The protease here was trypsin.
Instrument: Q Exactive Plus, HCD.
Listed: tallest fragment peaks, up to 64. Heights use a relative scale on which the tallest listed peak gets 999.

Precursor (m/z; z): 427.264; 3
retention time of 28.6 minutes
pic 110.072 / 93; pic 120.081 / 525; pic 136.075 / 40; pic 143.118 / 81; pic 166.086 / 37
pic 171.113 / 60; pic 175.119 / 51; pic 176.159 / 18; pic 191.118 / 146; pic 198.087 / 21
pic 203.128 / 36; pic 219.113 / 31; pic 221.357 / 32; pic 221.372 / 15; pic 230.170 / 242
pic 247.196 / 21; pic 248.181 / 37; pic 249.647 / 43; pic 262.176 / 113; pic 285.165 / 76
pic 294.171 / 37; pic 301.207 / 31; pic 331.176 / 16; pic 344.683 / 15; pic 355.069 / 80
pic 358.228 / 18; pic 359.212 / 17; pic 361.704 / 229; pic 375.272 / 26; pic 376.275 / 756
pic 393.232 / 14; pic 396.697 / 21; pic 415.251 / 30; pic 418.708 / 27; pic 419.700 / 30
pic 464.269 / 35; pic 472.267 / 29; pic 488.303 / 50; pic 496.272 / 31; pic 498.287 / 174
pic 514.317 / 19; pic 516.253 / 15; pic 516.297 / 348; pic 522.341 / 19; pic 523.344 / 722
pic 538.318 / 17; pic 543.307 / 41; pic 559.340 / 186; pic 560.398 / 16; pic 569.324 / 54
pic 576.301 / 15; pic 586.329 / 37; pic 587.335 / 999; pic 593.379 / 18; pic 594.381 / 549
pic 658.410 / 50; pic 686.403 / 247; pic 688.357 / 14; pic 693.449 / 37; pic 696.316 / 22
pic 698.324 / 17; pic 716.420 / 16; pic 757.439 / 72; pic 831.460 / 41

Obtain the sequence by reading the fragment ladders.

The neutral mass is 1278.770 Da for the 3+ precursor at m/z 427.264.

Stepping through the y ions from the C-terminus, beginning from water plus a proton (19.018):
y1 376.275: +357.257 = K(+229.16)
y2 523.344: +147.069 = F
y3 594.381: +71.037 = A
y4 693.449: +99.068 = V
Between the last y ion and the whole peptide (MH+): 586.33 = a gap of unknown composition

b ladder as read from the N-terminus, with a proton (1.007) as the base:
b1 301.207: +300.200 = A with the terminal +229.16
b2 358.228: +57.021 = G
b3 415.251: +57.023 = G
b4 516.297: +101.046 = T
b5 587.335: +71.038 = A
b6 686.403: +99.068 = V
b7 757.439: +71.036 = A
MH+ - H2O - last b ion: 504.33 = tentatively F + K(+229.16), order unknown

The spectrum matches [TMT6plex]-AGGTAVAFK[TMT6plex], whose calculated mass is 1278.770 Da.

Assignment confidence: almost certain
Peak annotations:
Imm-F: 120.08
int AV-CO: 143.12
int AV: 171.11
int AF-CO: 191.12
int AF: 219.11
tag ion: 230.17
y2^2: 262.18
b1: 301.21
b2: 358.23
y1: 376.28
b3: 415.25
a4: 488.30
b4-H2O: 498.29
b4: 516.30
y2: 523.34
a5: 559.34
b5-H2O: 569.32
b5: 587.34
y3: 594.38
a6: 658.41
b6: 686.40
y4: 693.45
b7: 757.44